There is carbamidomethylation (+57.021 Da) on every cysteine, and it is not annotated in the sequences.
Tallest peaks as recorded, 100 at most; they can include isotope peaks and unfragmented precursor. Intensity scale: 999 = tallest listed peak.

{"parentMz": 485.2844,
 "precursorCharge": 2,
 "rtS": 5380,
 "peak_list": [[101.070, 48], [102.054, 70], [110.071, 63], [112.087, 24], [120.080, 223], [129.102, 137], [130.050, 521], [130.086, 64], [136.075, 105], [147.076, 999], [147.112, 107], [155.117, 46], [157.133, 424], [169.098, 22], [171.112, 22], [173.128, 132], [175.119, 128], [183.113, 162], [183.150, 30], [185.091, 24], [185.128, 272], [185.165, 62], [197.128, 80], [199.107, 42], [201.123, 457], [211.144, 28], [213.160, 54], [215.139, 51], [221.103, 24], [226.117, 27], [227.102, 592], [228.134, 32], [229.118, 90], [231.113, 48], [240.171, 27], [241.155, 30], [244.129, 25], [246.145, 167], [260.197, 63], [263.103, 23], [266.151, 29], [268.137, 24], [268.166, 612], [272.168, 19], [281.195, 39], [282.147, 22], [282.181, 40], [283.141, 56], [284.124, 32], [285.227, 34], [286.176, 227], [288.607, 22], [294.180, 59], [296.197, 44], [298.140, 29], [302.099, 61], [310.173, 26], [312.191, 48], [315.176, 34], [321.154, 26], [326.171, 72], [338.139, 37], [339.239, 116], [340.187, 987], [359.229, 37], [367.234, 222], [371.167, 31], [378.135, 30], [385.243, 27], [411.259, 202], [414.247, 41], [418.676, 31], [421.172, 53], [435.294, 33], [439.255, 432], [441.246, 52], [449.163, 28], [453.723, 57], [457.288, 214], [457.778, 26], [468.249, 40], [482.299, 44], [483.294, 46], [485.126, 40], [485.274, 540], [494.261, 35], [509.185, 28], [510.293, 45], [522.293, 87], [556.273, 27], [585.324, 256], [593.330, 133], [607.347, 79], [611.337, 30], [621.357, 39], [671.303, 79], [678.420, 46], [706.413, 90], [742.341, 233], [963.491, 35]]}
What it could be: {"ALTVPELVQ": "secure, 99%"}
Theoretical neutral mass: 968.5542 Da
Backbone bonds with an ion: 7 of 8
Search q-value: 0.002
Observed mass: 968.554 Da
Residues whose order the peaks leave open: A1-L2
Peak annotations:
ion	m/z
immonium Q	101.07
immonium E	102.05
y1-NH3	130.05
y1	147.08
a2	157.13
b2	185.13
y2-H2O	228.13
y2-NH3	229.12
y2	246.15
b3-H2O	268.17
b3	286.18
int(VPE)	326.17
int(PEL)	340.19
y3	359.23
b4-H2O	367.23
b4	385.24
int(LTVP)	411.26
int(VPEL)	439.26
b5	482.30
y5	585.32
b6-H2O	593.33
b6	611.34
b7-H2O	706.41

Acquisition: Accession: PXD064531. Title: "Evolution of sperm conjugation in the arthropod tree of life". Conditions of this sample: organism: Cuerna striata; material: spermatostyles (pooled from several males); extract: SDS-PAGE gel slice, in-gel tryptic digest; fraction: gel slice 2. The protease used was trypsin. Instrument of acquisition: Orbitrap Fusion Lumos.